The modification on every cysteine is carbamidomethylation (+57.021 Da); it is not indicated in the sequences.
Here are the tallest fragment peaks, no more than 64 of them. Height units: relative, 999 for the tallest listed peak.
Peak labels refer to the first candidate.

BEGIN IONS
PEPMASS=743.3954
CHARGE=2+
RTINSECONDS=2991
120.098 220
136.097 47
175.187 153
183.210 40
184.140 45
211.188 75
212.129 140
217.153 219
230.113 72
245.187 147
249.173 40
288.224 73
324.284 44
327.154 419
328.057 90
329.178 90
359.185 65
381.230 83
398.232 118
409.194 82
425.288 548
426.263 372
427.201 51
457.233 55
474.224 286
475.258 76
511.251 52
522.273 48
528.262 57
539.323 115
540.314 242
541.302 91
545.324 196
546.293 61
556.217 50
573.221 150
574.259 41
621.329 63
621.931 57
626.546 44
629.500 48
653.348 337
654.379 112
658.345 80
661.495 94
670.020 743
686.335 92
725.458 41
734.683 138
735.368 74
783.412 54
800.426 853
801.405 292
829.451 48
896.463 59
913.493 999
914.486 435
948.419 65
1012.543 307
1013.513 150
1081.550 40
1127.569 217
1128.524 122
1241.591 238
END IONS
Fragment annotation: 800.426 -> y6+; 621.329 -> y10++; 783.412 -> y6-NH3+; 522.273 -> y4-H2O+
Candidate peptides:
#1 FPNDVLFLDHIR - toss-up

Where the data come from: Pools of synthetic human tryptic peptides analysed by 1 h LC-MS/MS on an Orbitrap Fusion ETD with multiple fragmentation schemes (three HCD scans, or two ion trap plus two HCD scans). Recorded for this sample: run type: standard. Fragmentation method: HCD. The sample consists of synthetic peptides.